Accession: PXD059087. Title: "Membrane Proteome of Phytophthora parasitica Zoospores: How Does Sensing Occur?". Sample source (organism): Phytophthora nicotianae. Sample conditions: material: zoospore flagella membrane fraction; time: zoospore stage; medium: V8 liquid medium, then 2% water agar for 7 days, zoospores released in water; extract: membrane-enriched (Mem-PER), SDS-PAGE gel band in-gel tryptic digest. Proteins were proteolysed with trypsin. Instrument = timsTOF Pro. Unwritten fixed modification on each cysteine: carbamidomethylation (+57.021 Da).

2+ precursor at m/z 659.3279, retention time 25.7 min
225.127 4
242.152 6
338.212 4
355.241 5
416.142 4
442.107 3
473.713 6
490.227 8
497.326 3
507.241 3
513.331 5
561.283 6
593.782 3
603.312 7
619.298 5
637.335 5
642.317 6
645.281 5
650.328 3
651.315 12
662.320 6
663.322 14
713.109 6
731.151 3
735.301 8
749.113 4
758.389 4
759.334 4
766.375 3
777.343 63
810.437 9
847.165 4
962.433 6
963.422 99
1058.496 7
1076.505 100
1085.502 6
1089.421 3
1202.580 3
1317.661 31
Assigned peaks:
- b2-NH3, 225.127
- b2, 242.152
- b3-NH3, 338.212
- b3, 355.241
- y4, 490.227
- y10-H2O²⁺, 593.782
- y6-NH3, 645.281
- parent-H2O²⁺, 650.328
- y6, 662.320
- y7-H2O, 759.334
- y7, 777.343
- y8, 963.422
- y9-H2O, 1058.496
- y9, 1076.505
- parent, 1317.661
Sequence: LQIWDTAGQ(deam)ER [80%]; IQIWDTAGQ(deam)ER [10%]
Leucine and isoleucine cannot be told apart here.